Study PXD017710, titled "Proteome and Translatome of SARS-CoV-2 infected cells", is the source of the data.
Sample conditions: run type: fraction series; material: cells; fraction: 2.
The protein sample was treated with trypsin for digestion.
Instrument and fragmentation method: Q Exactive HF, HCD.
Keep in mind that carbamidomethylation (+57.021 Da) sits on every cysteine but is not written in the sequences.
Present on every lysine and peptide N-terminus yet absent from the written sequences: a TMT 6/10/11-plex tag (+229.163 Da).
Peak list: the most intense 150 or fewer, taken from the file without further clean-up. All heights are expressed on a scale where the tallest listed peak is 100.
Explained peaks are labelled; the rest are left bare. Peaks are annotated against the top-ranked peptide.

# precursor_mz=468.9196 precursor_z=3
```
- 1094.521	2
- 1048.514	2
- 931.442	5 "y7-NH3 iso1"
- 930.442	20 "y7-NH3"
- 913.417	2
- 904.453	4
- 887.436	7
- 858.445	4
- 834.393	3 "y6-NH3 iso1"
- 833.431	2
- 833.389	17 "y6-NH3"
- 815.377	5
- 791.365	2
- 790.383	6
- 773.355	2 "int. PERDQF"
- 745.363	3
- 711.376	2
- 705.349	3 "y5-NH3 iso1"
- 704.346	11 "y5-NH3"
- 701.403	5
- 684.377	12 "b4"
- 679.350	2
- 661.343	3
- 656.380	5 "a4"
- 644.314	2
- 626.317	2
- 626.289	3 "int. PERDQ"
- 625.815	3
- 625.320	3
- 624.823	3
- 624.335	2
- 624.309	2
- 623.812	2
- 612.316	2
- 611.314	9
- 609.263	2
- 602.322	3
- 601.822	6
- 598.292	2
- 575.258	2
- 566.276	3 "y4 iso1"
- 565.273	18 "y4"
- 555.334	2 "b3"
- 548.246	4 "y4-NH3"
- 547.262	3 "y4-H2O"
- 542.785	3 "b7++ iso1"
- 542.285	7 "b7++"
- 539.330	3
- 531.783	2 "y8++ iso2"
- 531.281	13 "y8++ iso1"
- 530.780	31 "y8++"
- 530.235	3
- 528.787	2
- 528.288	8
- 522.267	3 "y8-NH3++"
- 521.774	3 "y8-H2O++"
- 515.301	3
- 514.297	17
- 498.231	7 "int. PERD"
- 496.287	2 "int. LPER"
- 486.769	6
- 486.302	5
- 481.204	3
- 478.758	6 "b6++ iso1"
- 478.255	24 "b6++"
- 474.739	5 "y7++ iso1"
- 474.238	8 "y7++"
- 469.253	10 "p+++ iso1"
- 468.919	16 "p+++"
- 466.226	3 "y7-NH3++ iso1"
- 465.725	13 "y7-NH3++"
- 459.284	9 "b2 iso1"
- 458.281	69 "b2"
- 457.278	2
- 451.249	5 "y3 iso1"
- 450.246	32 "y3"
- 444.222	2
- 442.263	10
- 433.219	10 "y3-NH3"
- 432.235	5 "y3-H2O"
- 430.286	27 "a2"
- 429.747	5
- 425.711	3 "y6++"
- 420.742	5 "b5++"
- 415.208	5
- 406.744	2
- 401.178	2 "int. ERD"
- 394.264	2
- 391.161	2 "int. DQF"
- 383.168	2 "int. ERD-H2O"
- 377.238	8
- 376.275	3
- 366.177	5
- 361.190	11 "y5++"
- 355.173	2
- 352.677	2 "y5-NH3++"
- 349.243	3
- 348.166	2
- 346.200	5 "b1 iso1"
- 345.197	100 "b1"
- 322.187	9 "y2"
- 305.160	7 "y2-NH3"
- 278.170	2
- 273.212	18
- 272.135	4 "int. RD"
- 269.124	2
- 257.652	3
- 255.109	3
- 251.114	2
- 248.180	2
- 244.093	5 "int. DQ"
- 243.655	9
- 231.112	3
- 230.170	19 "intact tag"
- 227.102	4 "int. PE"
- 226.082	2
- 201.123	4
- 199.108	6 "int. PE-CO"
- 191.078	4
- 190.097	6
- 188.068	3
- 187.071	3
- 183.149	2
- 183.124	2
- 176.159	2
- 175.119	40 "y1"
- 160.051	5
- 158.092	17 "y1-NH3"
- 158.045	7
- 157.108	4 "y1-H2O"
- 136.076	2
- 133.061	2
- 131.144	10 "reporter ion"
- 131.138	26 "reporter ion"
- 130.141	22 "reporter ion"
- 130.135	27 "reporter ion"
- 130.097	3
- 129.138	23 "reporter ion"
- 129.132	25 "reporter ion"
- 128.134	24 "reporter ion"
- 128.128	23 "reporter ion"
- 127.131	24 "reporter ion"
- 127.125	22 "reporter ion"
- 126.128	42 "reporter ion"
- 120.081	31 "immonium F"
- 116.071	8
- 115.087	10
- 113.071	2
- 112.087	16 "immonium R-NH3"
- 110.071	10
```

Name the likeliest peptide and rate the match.
1) DLPERDQFR (very high)